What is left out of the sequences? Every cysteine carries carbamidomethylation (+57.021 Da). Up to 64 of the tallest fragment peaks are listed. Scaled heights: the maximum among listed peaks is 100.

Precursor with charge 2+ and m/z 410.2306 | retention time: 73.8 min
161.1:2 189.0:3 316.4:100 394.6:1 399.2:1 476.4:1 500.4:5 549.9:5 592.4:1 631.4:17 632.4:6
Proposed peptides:
* GMPLFVR [90%]
Modified residues: none
Molecular formula: C38H62N10O8S
Intensity explained: 90%
Backbone bonds with an ion: 2 of 6
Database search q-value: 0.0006
Precursor neutral mass: 818.447 Da
Residues the ladder does not order: G1-M2, P3-L4, F5-R7
Assignments: {"161.1": "a2", "189.0": "b2", "316.4": "y5++", "399.2": "b4", "631.4": "y5", "632.4": "y5 M+1"}

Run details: The sample analysed here came from Magallana gigas. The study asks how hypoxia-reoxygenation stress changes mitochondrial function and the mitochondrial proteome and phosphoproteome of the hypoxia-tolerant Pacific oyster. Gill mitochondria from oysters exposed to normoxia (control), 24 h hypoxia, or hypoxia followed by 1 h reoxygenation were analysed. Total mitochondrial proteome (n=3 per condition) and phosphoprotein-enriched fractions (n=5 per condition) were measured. Conditions of this sample: material: gill mitochondria; extract: phosphoprotein-enriched mitochondrial proteins. The sample was digested using trypsin. The peptide ions were fragmented by CID. Fragment tolerance: 0.5 m/z.